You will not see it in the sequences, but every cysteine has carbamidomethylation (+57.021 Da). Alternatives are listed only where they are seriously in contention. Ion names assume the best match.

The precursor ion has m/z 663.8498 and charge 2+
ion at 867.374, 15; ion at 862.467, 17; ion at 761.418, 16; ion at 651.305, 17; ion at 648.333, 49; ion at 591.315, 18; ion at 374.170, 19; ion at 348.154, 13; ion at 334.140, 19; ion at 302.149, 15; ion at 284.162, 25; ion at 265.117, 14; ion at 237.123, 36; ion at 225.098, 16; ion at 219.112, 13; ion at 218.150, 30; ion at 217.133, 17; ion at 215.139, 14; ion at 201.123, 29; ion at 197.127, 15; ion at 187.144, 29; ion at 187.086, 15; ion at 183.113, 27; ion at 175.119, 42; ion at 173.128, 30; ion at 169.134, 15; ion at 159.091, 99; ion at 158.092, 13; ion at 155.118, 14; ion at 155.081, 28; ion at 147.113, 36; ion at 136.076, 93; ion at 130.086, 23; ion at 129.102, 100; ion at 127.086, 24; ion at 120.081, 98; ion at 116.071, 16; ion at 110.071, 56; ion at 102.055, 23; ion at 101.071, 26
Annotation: 102.055 -> imm(E), 120.081 -> imm(F), 127.086 -> int(GP-CO), 129.102 -> y1-H2O, 130.086 -> y1-NH3, 136.076 -> imm(Y), 147.113 -> y1, 155.081 -> int(GP), 173.128 -> a2, 183.113 -> b2-H2O, 187.144 -> int(TI-CO), 197.127 -> int(TI-H2O), 201.123 -> b2, 215.139 -> int(TI), 218.150 -> y2, 237.123 -> int(TY-CO), 265.117 -> int(TY), 284.162 -> b3-H2O, 302.149 -> int(GPF), 348.154 -> int(FEA), 374.170 -> int(PFE), 591.315 -> y5, 648.333 -> y6, 761.418 -> y7, 862.467 -> y8
Possible peptides:
1. ISTYTIGPFEAK (very strong, 99%)
PTMs: none | Elemental formula: C62H95N13O19 | Explained intensity: 68% | Bonds covered: 7 of 11

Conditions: The protease used was trypsin. MS2 fragmentation method: HCD.